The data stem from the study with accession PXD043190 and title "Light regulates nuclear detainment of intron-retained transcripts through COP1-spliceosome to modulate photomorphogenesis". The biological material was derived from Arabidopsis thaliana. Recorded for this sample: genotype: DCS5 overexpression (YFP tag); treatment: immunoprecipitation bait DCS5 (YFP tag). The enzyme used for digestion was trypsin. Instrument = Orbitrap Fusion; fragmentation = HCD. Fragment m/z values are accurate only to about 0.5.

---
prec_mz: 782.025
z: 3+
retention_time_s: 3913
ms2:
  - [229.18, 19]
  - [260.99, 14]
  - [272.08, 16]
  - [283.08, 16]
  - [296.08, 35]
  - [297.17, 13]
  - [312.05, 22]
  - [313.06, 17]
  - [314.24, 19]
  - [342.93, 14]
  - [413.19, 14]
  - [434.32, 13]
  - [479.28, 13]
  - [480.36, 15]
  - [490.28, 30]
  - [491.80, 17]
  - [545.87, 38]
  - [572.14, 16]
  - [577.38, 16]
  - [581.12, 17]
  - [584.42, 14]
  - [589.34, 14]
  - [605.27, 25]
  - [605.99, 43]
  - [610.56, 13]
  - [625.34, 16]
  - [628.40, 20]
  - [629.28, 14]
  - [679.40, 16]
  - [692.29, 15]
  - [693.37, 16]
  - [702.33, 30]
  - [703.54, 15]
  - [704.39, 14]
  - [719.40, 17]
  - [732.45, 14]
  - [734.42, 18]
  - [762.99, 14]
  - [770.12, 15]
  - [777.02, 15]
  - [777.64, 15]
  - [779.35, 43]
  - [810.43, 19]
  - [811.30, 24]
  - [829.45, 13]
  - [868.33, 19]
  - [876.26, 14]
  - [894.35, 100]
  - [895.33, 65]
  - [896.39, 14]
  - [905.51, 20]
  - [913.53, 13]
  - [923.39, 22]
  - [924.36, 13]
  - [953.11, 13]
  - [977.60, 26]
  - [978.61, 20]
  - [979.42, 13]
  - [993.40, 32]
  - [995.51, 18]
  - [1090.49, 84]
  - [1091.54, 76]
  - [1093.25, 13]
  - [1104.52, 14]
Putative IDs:
#1 YFDSVESLPSEPVDSSDFAPR - 0.99
Modifications: none
Formula: C104H150N24O38
Intensity explained: 38%
Backbone bonds with an ion: 10 of 20
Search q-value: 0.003
Residues the ladder does not order: Y1-L8, P9-S10, F18-A19, P20-R21
Peak assignments:
272.08  y2
283.08  a2
490.28  y4
545.87  y10(2+)
605.27  y5
610.56  y11(2+)
692.29  y6
702.33  y13(2+)
779.35  y7
894.35  y8
895.33  y8+i
923.39  b8-18
924.36  b8-18+i
993.40  y9
1090.49  y10